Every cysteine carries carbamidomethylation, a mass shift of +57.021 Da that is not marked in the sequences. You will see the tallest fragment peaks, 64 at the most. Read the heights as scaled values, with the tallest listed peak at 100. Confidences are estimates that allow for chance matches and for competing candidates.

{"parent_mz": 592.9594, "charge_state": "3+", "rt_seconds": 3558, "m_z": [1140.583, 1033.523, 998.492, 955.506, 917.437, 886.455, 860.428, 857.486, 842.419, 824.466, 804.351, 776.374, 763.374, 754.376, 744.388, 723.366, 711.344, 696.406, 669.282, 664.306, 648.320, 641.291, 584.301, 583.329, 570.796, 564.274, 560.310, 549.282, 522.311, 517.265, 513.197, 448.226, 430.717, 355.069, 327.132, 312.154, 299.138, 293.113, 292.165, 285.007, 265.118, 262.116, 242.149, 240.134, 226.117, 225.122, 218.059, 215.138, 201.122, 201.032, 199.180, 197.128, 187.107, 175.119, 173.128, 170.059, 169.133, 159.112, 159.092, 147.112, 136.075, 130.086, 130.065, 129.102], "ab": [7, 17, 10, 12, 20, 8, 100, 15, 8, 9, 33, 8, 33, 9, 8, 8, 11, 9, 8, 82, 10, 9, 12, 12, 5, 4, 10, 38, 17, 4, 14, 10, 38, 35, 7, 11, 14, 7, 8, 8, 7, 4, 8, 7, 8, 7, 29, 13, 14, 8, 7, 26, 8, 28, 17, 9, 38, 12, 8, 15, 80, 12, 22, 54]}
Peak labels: [(175.12, "y1+"), (549.28, "y4+"), (664.31, "y5+"), (763.37, "y6+"), (860.43, "y7+"), (430.72, "y7++"), (292.17, "b2+"), (804.35, "b6+"), (917.44, "b7+"), (842.42, "y7-H2O+"), (955.51, "y8-H2O+"), (169.13, "int(PV-CO)"), (197.13, "int(PV)"), (215.14, "int(TL)"), (265.12, "int(YE-CO)"), (293.11, "int(YE)"), (312.15, "int(PVD)"), (513.20, "int(YGYE)"), (136.08, "imm(Y)")]
Top candidate: YKYGYEIPVDTLCR (confident)
Chemical formula: C81H121N19O24S; Intensity explained: 53%; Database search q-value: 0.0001; Protein match: Proteasome subunit alpha type (100118195, A0A7M7G8I1); Observed mass: 1775.856 Da; Order taken from the database: Y1-K2, Y3-E6, T11-C13

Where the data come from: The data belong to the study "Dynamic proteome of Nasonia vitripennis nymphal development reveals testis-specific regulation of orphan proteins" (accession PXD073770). Taxonomy: Nasonia vitripennis. The protease here was trypsin. Acquisition was done on Q Exactive HF.